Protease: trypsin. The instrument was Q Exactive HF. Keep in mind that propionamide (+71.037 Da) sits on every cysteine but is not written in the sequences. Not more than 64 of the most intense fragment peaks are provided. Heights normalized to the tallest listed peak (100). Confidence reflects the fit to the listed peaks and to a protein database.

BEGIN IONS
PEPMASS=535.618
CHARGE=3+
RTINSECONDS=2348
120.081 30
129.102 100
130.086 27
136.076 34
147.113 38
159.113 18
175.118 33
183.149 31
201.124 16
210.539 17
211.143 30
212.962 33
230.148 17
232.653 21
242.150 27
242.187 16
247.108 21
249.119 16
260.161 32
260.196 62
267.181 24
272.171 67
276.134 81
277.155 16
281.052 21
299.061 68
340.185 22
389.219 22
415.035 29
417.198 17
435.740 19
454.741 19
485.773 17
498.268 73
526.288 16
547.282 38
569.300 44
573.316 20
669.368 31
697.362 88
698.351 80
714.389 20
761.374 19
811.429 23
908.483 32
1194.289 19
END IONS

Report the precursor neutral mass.
1603.832 Da, obtained as 3 × (m/z − 1.00728).

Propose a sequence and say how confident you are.
LRDGPSAPLEAPEPR
Match confidence: 99%

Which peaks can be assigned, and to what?
175.118 → y1
272.171 → y2
498.268 → y4
569.300 → y5
698.351 → y6
811.429 → y7
908.483 → y8
454.741 → y8^2
697.362 → b7
669.368 → a7
340.185 → internal PLE

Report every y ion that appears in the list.
y1, y2, y4, y5, y6, y7 and y8.

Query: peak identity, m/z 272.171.
m/z: 272.171 | Ion: y2 | Description: the last 2 residues (PR), charge 1+